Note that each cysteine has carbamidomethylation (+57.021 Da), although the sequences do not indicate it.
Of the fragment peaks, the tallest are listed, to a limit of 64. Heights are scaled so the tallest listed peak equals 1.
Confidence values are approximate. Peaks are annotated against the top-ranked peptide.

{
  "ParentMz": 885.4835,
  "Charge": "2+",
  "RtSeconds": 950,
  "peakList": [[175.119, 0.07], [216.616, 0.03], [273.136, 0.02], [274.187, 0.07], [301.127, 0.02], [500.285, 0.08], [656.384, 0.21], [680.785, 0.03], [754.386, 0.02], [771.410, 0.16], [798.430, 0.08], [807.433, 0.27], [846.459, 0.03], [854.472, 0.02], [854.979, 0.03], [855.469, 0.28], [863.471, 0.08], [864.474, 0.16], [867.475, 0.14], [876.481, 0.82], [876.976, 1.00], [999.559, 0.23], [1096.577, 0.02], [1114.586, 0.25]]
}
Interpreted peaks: 175.119 [y1] | 274.187 [y2] | 500.285 [y4] | 656.384 [y5] | 771.410 [y6] | 999.559 [b9] | 1114.586 [b10] | 798.430 [b14++] | 754.386 [y6-NH3] | 1096.577 [b10-H2O] | 876.481 [precursor-H2O++] | 876.976 [precursor-NH3++]
Best match: KINATTVRDDRPEVR, probability 90%
Mods: none; Mass error: -1.1 ppm; Explained intensity: 73%; Species: Frankia alni; Neutral mass: 1768.952 Da

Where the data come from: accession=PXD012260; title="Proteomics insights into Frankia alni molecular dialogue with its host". Material from Frankia alni ACN14a was analysed. Sample details: strain: ACN14a. The proteins were cleaved with trypsin. The data come from Q Exactive.